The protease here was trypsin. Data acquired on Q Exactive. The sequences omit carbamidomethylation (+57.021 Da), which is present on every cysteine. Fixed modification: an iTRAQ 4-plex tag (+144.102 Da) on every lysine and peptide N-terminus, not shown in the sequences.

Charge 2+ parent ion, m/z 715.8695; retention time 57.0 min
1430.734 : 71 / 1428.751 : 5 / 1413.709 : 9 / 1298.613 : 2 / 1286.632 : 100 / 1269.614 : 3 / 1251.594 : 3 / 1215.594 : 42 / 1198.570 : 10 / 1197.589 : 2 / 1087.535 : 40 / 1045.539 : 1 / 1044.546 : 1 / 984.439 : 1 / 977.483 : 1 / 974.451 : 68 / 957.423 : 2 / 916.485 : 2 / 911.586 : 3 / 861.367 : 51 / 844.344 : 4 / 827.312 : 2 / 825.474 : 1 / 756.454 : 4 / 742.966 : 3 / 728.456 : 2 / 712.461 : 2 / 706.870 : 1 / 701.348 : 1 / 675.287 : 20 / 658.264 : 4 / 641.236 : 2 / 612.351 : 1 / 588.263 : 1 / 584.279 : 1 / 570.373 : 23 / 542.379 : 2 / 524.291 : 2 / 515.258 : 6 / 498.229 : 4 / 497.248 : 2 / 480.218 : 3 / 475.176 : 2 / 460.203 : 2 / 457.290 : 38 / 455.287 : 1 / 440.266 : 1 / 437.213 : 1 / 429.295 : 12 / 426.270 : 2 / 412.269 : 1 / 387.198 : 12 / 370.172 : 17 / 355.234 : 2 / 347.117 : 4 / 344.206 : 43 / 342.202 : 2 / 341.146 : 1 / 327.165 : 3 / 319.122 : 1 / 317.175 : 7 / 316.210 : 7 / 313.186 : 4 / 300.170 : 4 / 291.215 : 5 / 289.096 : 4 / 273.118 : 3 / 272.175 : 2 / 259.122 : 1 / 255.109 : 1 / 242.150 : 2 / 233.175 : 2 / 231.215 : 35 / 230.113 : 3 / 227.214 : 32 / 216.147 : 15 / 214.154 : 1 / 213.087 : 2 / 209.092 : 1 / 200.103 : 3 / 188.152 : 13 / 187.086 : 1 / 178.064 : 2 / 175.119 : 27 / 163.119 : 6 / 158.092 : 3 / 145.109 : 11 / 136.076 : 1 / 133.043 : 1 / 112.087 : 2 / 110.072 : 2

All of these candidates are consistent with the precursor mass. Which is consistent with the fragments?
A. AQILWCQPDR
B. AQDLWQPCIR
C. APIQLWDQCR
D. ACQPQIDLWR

A fits best. Matched b and y ion counts: 15 for A, 5 for B, 3 for C and 3 for D.

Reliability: very strong
Interpreted peaks: 1430.73 is prec+; 974.45 is y7+; 861.37 is y6+; 344.21 is b2+; 1215.59 is y9+; 1087.54 is y8+; 457.29 is b3+; 175.12 is y1+; 570.37 is b4+; 675.29 is y5+; 370.17 is y3-NH3+; 216.15 is b1+; 188.15 is a1+; 387.20 is y3+; 429.30 is a3+; 145.11 is intact tag; 1198.57 is y9-NH3+; 316.21 is a2+; 515.26 is y4+; 844.34 is y6-NH3+; 498.23 is y4-NH3+; 289.10 is internal-CQ; 347.12 is internal-WC; 300.17 is internal-LW; 658.26 is y5-NH3+; 756.45 is b5+; 158.09 is y1-NH3+; 273.12 is y2-NH3+; 475.18 is internal-WCQ; 728.46 is a5+; 916.49 is b6+; 957.42 is y7-NH3+; 542.38 is a4+; 460.20 is internal-LWC; 112.09 is R-NH3 immonium; 497.25 is y4-H2O+; 355.23 is internal-QIL; 1197.59 is y9-H2O+; 242.15 is internal-QI; 213.09 is internal-PD; 272.18 is internal-LW-CO; 133.04 is C(cam) immonium; 214.15 is internal-QI-CO; 1044.55 is b7+; 319.12 is internal-WC-CO; 440.27 is b3-NH3+; 706.87 is prec-H2O++; 341.15 is internal-QPD; 588.26 is internal-LWCQ